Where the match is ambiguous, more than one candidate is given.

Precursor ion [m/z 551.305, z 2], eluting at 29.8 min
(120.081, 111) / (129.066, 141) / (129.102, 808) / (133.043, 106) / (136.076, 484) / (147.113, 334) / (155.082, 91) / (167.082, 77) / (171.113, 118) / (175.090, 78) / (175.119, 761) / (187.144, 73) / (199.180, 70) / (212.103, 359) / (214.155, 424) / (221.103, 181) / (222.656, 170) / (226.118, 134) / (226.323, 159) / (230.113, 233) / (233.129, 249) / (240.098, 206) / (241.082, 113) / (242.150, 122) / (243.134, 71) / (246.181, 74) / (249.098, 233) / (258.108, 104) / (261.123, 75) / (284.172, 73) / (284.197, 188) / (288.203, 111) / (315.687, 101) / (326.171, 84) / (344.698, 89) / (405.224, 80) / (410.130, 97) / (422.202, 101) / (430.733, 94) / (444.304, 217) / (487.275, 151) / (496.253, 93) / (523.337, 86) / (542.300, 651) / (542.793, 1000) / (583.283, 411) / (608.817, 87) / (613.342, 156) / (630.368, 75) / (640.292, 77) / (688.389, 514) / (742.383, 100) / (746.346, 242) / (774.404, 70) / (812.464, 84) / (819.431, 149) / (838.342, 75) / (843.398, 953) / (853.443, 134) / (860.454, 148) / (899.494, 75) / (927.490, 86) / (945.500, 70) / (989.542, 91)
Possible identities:
1) QLTEADLRR (95%)
Calculated monoisotopic mass: 1100.5938 Da
Bonds covered: 5 of 8
Species: Rattus norvegicus
Measured neutral mass: 1100.595 Da
Ion assignments: 175.119 (y1), 214.155 (a2), 242.150 (b2), 315.687 (y5^2), 326.171 (b3-17), 430.733 (y7^2), 444.304 (y3), 487.275 (y8^2), 542.300 (precursor-18^2), 542.793 (precursor-17^2), 613.342 (y5-17), 630.368 (y5), 640.292 (b6-18), 742.383 (y6-17), 860.454 (y7), 899.494 (a8), 927.490 (b8)
Likely interfering peptide: QEPYSTGYR, 2+, precursor 550.75. Ions: 258.108 (b2), 496.253 (y4), 583.283 (y5), 746.346 (y6), 843.398 (y7)

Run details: Origin (species): Rattus norvegicus. Proteins were digested with trypsin. The spectra were recorded on Orbitrap Exploris 480.